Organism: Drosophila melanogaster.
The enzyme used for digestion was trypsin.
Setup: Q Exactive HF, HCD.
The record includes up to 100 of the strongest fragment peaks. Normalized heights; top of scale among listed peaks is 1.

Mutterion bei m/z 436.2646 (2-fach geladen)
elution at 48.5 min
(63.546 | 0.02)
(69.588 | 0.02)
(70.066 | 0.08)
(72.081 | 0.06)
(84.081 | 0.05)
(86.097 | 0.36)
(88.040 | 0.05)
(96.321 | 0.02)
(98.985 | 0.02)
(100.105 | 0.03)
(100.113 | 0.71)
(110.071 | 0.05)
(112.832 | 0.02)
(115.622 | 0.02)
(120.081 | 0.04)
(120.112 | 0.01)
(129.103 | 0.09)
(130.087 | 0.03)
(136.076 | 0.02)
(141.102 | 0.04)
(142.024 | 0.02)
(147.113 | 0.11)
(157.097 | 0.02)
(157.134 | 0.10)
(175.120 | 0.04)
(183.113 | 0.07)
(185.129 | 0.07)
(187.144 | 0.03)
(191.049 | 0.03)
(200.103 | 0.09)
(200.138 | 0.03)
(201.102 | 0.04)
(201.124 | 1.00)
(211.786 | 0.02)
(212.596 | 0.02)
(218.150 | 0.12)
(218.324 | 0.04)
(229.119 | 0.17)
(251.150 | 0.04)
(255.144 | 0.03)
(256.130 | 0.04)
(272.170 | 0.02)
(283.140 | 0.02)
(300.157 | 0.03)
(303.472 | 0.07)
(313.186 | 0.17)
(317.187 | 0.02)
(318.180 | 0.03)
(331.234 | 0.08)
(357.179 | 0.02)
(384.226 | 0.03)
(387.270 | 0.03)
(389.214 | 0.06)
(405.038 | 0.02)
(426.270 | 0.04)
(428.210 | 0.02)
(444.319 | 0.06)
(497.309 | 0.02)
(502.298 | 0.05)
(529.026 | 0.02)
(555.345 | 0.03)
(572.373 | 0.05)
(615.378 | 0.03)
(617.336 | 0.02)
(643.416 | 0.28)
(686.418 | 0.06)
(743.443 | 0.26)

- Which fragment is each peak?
  84.081 (immonium K-NH3); 86.097 (immonium L/I); 88.040 (a(1)); 129.103 (y(1)-H2O); 130.087 (y(1)-NH3); 147.113 (y(1)); 157.134 (int(LA-CO)); 185.129 (int(LA)); 200.103 (int(AQ)); 200.138 (y(2)-H2O); 201.124 (a(2)); 218.150 (y(2)); 229.119 (b(2)); 300.157 (b(3)); 313.186 (int(LAQ)); 331.234 (y(3)); 426.270 (int(LAQL)); 428.210 (b(4)); 444.319 (y(4)); 555.345 (y(5)-NH3); 572.373 (y(5)); 643.416 (y(6))

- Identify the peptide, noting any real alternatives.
  DLAQLIAK (confidence 0.99)

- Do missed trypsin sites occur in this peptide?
  Count: 0.

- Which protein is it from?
  Heat shock protein 75 kDa, mitochondrial (Trap1, A1Z6L9), residues 650 to 657.